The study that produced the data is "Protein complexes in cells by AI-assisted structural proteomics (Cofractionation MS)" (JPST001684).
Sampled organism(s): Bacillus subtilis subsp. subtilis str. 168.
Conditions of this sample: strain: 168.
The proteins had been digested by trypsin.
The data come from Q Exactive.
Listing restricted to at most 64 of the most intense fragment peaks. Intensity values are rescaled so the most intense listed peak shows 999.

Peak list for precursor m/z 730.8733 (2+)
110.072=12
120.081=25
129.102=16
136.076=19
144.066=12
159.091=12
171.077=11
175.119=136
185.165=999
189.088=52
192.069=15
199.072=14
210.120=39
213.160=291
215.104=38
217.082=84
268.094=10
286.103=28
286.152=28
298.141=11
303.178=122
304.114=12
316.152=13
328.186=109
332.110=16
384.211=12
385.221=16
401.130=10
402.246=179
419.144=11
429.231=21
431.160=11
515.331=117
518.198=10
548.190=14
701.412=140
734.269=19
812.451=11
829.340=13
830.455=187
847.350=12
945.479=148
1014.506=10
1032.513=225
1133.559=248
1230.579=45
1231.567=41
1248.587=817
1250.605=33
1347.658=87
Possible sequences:
- IVDTSDEWIVQR	confident
PTMs: none; Molecular formula: C64H101N17O22; Precursor mass error: +0.9 ppm; Matched intensity: 94%; Bond coverage: 11 of 11; Species: Bacillus subtilis; Neutral mass: 1459.732 Da; Order not shown by the fragments: none
Peak labels: {"175.119": "y1", "303.178": "y2", "402.246": "y3", "515.331": "y4", "701.412": "y5", "830.455": "y6", "945.479": "y7", "1032.513": "y8", "1133.559": "y9", "1248.587": "y10", "1347.658": "y11", "213.160": "b2", "328.186": "b3", "429.231": "b4", "286.152": "y2-NH3", "385.221": "y3-NH3", "1014.506": "y8-H2O", "1230.579": "y10-H2O", "1231.567": "y10-NH3", "185.165": "a2", "171.077": "int TS-H2O", "189.088": "int TS", "199.072": "int DT-H2O", "215.104": "int VD", "217.082": "int DT", "286.103": "int DTS-H2O", "298.141": "int VDT-H2O", "304.114": "int DTS", "316.152": "int VDT", "332.110": "int SDE", "419.144": "int DTSD", "431.160": "int DEW", "159.091": "immonium W"}